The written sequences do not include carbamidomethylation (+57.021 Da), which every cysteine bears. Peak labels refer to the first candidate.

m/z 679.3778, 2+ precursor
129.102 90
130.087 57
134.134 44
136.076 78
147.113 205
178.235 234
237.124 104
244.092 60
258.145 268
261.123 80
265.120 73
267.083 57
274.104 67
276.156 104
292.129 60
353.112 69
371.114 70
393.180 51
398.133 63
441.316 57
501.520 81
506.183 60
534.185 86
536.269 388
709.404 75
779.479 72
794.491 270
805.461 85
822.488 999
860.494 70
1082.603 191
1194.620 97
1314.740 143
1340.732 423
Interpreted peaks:
y1 +K	147.113
y2 +E	276.156
y4 +PY	536.269
b6	709.404
b7 +L	822.488
b9 +PY	1082.603
y1-H2O	129.102
y1-NH3	130.087
y2-H2O	258.145
b7-NH3	805.461
b10-NH3	1194.620
a7	794.491
internal-PY	261.123
immonium Y	136.076
What it could be: {"[+43.0058]-VAERPLLPYEK": "35%"}
Observed mass: 1356.741 Da

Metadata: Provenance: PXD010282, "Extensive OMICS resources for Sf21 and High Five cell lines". The study covers Spodoptera frugiperda and Trichoplusia ni. Proteogenomic resource study building genome assemblies and gene predictions for the insect cell lines Sf21 (Spodoptera frugiperda) and High Five (Trichoplusia ni). Deep proteomes of each cell line were acquired to validate predicted genes; there is no experimental treatment. Recorded for this sample: strain: High Five; material: cells; extract: tryptic peptides, high pH reversed-phase prefractionated; method: MaxQuant Andromeda peak list, HCD FTMS. Enzyme used for proteolysis: trypsin. Charge deconvolution was applied to those fragments whose charge was readable.